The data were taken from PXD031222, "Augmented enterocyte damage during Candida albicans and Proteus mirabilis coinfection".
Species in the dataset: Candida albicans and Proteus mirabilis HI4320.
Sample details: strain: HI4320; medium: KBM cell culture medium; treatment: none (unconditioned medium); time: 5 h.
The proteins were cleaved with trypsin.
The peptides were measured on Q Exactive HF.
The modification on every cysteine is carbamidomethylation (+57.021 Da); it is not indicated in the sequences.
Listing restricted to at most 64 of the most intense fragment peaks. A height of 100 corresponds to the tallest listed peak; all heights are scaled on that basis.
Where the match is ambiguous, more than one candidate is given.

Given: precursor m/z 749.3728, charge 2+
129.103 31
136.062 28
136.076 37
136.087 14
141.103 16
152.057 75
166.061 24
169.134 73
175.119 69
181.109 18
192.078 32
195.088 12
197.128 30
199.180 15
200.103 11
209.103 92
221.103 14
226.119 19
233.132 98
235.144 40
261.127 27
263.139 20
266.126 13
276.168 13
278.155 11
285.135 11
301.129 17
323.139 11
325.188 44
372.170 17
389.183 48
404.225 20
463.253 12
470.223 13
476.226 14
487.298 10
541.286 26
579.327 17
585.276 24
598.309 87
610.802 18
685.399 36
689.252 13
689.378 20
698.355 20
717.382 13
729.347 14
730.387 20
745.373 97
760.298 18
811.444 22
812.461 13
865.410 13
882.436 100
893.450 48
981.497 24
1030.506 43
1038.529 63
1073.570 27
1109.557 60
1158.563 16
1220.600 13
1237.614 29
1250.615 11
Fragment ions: {"175.119": "y1", "276.168": "y2", "404.225": "y3", "541.286": "y4", "598.309": "y5", "745.373": "y6", "882.436": "y7", "981.497": "y8", "1038.529": "y9", "1109.557": "y10", "1237.614": "y11", "261.127": "b2", "389.183": "b3", "865.410": "y7-NH3", "1220.600": "y11-NH3", "610.802": "y11-NH3²⁺", "197.128": "b2-CH4SO", "325.188": "b3-CH4SO", "470.223": "b9-H2O²⁺", "233.132": "a2", "195.088": "GH internal", "200.103": "QA internal", "266.126": "HQ internal", "285.135": "HF internal"}
Potential peptides:
- M(ox)LQAGVHFGHQTR	firm
Theoretical neutral mass: 1496.7307 Da | Matched intensity: 48% | Backbone bonds with an ion: 11 of 12 | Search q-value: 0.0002 | Source protein: Small ribosomal subunit protein uS2 (rpsB, B4F2D3) | Order not shown by the fragments: M1-L2